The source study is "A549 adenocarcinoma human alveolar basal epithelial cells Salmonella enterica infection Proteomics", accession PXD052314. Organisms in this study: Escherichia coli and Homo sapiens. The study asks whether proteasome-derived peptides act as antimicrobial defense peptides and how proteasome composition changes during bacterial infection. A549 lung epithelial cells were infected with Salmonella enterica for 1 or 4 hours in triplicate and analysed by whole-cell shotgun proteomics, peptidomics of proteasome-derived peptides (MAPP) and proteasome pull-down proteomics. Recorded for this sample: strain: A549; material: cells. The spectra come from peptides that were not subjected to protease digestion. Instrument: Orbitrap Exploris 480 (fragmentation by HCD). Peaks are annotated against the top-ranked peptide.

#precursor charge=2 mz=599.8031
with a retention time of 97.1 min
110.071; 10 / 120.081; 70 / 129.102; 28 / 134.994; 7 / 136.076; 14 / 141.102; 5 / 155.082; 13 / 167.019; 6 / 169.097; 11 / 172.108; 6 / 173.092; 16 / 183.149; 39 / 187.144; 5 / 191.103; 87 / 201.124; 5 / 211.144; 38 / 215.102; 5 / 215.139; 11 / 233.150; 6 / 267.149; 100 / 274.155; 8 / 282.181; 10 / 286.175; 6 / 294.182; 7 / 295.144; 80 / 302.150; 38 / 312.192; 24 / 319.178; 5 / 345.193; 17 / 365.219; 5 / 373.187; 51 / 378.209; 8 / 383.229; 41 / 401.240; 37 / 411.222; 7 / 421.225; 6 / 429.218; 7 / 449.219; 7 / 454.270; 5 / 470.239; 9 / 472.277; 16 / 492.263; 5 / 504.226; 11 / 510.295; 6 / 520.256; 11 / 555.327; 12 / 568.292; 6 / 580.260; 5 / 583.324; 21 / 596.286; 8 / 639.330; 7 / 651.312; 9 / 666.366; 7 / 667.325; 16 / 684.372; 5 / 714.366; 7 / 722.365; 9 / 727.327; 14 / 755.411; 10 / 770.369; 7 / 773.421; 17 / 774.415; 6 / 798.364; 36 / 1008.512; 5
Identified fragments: imm F 120.081 | internal AP-CO 141.102 | internal PG 155.082 | internal AP 169.097 | y2-H2O 173.092 | internal PL-CO 183.149 | internal LT-CO 187.144 | y2 191.103 | internal PL 211.144 | internal LT 215.139 | a2 267.149 | internal APL 282.181 | y3-H2O 286.175 | internal PLT-H2O 294.182 | b2 295.144 | internal PGF 302.150 | internal PLT 312.192 | internal PGFA 373.187 | y4-H2O 383.229 | y4 401.240 | y5-H2O 454.270 | internal PGFAP 470.239 | y5 472.277 | b5 580.260 | internal PGFAPL 583.324 | b6 727.327 | y8-H2O 755.411 | a7 770.369 | y8 773.421 | b7 798.364 | b9 1008.512
Interpretation: FFMPGFAPLTA - 0.99
PTMs: none | Chemical formula: C60H83N11O13S | Calculated mass: 1197.5893 Da | Error: +2.0 ppm | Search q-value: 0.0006 | Order not shown by the fragments: P4-G5, P8-L9, T10-A11